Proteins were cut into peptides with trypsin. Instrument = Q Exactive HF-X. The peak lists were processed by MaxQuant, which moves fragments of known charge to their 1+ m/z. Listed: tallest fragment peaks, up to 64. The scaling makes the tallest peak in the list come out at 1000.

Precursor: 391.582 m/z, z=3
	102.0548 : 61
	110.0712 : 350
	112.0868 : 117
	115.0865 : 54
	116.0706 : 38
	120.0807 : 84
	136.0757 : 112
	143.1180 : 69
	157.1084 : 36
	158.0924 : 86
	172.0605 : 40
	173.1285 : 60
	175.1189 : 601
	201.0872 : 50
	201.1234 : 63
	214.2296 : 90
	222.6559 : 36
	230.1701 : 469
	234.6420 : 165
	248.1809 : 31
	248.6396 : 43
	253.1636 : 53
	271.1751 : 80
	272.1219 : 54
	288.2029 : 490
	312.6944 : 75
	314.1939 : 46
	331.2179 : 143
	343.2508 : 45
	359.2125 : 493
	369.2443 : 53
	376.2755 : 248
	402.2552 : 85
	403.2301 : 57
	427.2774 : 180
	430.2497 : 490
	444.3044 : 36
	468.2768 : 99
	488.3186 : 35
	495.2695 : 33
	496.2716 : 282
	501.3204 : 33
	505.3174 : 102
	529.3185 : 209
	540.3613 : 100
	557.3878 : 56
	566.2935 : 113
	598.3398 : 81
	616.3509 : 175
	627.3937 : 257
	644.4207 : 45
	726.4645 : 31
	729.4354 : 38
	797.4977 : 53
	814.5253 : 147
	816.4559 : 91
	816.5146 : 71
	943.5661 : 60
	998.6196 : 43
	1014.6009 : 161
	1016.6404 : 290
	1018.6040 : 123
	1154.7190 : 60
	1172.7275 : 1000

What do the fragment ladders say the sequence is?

The precursor at m/z 391.582, charge 3+, has a neutral mass of 1171.724 Da.

y ions: C-terminus first, starting mass water plus a proton (19.018):
y1 175.1189: +156.1011 = R
y2 331.2179: +156.0990 = R
y3 444.3044: +113.0865 = L/I
y4 557.3878: +113.0834 = L/I
y5 644.4207: +87.0329 = S
y7 814.5253: +170.1046 = a gap consistent with A + V, or G + L/I
Difference between MH+ and the last y ion: 358.21 = E with the terminal +229.16

b series, N-terminal end first, starting from the mass of a proton (1.007):
b1 359.2125: +358.2052 = E with the terminal +229.16
b2 430.2497: +71.0372 = A
b3 529.3185: +99.0688 = V
b4 616.3509: +87.0324 = S
b5 729.4354: +113.0845 = L/I
b7 998.6196: +269.1842 = a gap consistent with L/I + R
Whole peptide (MH+, less water) minus the last b ion: 156.10 = R

The spectrum matches (+229.16)-EAVSLLRR, whose calculated mass is 1171.724 Da. The masses do not tell L from I, so that choice is not read from the ladders.

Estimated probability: 0.99
Ion assignments:
175.1189	y1
331.2179	y2
444.3044	y3
222.6559	y3++
557.3878	y4
644.4207	y5
814.5253	y7
359.2125	b1
430.2497	b2
529.3185	b3
616.3509	b4
729.4354	b5
998.6196	b7
157.1084	y1-H2O
158.0924	y1-NH3
314.1939	y2-NH3
427.2774	y3-NH3
540.3613	y4-NH3
627.3937	y5-NH3
726.4645	y6-NH3
797.4977	y7-NH3
598.3398	b4-H2O
402.2552	a2
501.3204	a3
1172.7275	parent
102.0548	imm. E
112.0868	imm. R-NH3
230.1701	cleaved tag